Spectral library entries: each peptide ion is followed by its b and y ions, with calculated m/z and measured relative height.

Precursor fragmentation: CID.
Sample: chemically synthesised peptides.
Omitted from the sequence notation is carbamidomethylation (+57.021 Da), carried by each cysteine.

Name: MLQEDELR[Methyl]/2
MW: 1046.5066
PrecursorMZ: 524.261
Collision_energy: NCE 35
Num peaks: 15
189.135 22 y(1)
245.132 32 b(2)
302.219 16 y(2)
373.190 19 b(3)
402.198 67 y(6)²⁺
431.261 12 y(3)
458.740 18 y(7)²⁺
502.233 17 b(4)
546.288 19 y(4)
617.260 7 b(5)
675.331 61 y(5)
746.303 4 b(6)
803.389 100 y(6)
859.387 9 b(7)
916.473 10 y(7)

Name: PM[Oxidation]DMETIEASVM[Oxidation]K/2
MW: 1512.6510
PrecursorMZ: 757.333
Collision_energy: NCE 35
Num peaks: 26
245.095 24 b(2)
294.148 27 y(2)
340.668 2 y(6)²⁺
360.122 54 b(3)
393.217 13 y(3)
397.210 4 y(7)²⁺
480.249 50 y(4)
491.163 33 b(4)
551.286 68 y(5)
620.205 77 b(5)
635.289 9 y(11)²⁺
680.328 100 y(6)
708.806 96 y(12)²⁺
721.253 30 b(6)
793.412 50 y(7)
834.337 22 b(7)
894.460 84 y(8)
963.380 27 b(8)
1023.503 66 y(9)
1034.417 21 b(9)
1121.449 9 b(10)
1154.543 31 y(10)
1220.517 4 b(11)
1269.570 84 y(11)
1367.553 8 b(12)
1416.605 7 y(12)

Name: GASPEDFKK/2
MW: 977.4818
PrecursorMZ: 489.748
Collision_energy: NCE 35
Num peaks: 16
147.113 2 y(1)
216.098 9 b(3)
275.208 1 y(2)
382.203 66 y(6)²⁺
416.695 37 b(8)²⁺
422.276 9 y(3)
425.719 100 y(7)²⁺
442.193 2 b(5)
461.237 6 y(8)²⁺
537.303 7 y(4)
557.220 3 b(6)
666.346 5 y(5)
704.289 4 b(7)
763.398 53 y(6)
832.384 4 b(8)
850.430 13 y(7)

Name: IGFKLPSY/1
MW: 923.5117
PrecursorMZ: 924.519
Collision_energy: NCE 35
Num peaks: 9
318.181 3 b(3)
366.166 2 y(3)
446.276 36 b(4)
479.250 7 y(4)
559.360 100 b(5)
607.345 4 y(5)
656.413 3 b(6)
743.445 7 b(7)
754.413 3 y(6)

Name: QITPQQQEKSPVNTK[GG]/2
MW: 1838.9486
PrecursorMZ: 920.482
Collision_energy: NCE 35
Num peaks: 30
261.156 3 y(1)
343.198 4 b(3)
362.203 24 y(2)
440.250 1 b(4)
476.246 28 y(3)
541.285 2 b(9)²⁺
584.801 1 b(10)²⁺
636.831 2 y(10)²⁺
672.367 46 y(5)
696.367 2 b(6)
700.860 2 y(11)²⁺
739.884 7 b(13)²⁺
749.386 100 y(12)²⁺
759.400 26 y(6)
790.407 12 b(14)²⁺
799.910 48 y(13)²⁺
824.426 2 b(7)
856.452 16 y(14)²⁺
887.495 17 y(7)
953.469 3 b(8)
1016.537 8 y(8)
1081.564 5 b(9)
1144.596 5 y(9)
1168.596 5 b(10)
1272.654 3 y(10)
1364.717 12 b(12)
1478.760 5 b(13)
1497.766 15 y(12)
1579.807 3 b(14)
1598.813 2 y(13)

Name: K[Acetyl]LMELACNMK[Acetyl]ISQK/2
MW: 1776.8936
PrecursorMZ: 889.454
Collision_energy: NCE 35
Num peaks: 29
275.171 1 y(2)
284.197 9 b(2)
362.203 45 y(3)
415.237 15 b(3)
445.742 1 y(7)²⁺
475.287 24 y(4)
544.280 15 b(4)
645.393 26 y(5)
652.314 3 b(10)²⁺
657.364 18 b(5)
682.339 1 y(11)²⁺
708.856 2 b(11)²⁺
728.401 19 b(6)
747.859 10 y(12)²⁺
776.433 16 y(6)
804.401 2 y(13)²⁺
816.401 1 b(13)²⁺
1002.475 6 b(8)
1050.507 79 y(8)
1121.544 100 y(9)
1133.515 16 b(9)
1234.628 45 y(10)
1303.621 27 b(10)
1363.671 29 y(11)
1416.705 58 b(11)
1494.711 31 y(12)
1503.737 6 b(12)
1607.795 1 y(13)
1631.795 5 b(13)

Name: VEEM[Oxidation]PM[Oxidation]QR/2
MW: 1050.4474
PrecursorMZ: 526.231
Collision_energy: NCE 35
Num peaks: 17
175.119 7 y(1)
229.118 27 b(2)
274.136 15 y(4)²⁺
303.178 5 y(2)
347.654 51 y(5)²⁺
358.161 13 b(3)
412.175 60 y(6)²⁺
450.213 2 y(3)
476.697 20 y(7)²⁺
505.196 49 b(4)
547.266 100 y(4)
602.249 1 b(5)
694.301 34 y(5)
749.284 4 b(6)
823.344 61 y(6)
877.343 11 b(7)
952.386 3 y(7)

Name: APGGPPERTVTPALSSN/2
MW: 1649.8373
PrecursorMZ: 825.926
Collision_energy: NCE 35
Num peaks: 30
307.125 4 y(3)
420.209 7 y(4)
491.246 2 y(5)
532.280 5 b(11)²⁺
580.807 13 b(12)²⁺
588.299 58 y(6)
606.288 2 b(7)
616.325 13 b(13)²⁺
636.333 2 y(12)²⁺
672.867 46 b(14)²⁺
684.859 23 y(13)²⁺
689.346 23 y(7)
713.370 3 y(14)²⁺
716.383 32 b(15)²⁺
741.881 10 y(15)²⁺
759.899 29 b(16)²⁺
762.389 5 b(8)
788.415 5 y(8)
790.407 12 y(16)²⁺
863.437 4 b(9)
962.505 30 b(10)
1045.564 18 y(10)
1063.553 100 b(11)
1231.643 18 b(13)
1271.659 2 y(12)
1344.727 18 b(14)
1368.712 5 y(13)
1425.733 2 y(14)
1431.759 2 b(15)
1482.755 3 y(15)